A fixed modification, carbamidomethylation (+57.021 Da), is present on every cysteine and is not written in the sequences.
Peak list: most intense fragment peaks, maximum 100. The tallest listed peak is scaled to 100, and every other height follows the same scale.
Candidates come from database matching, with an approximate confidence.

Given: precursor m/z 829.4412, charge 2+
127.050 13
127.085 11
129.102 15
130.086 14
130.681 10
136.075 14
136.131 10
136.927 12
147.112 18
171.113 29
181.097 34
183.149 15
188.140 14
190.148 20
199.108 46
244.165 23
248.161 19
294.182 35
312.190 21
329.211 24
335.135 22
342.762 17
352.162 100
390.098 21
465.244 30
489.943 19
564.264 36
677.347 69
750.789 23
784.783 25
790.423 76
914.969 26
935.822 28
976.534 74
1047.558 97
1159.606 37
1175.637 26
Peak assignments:
y1 147.112
y2 248.161
y5 564.264
y6 677.347
y7 790.423
y9 976.534
y10 1047.558
y11 1175.637
y1-H2O 129.102
y1-NH3 130.086
b4-H2O 352.162
b5-H2O 465.244
int. PT-CO 171.113
int. PT-H2O 181.097
int. PT 199.108
int. PTI-H2O 294.182
int. PTI 312.190
Proposed peptide: GNPTIQASVILSDNTK (99%)
PTMs: none
Error: -0.3 ppm
Cleavages seen: 8 of 15
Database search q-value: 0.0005
Measured neutral mass: 1656.868 Da
Order not fixed by the main ion series: G1-I5, S8-V9, S12-N14

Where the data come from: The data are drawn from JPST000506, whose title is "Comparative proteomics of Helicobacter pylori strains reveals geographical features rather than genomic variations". Digestion was done with trypsin.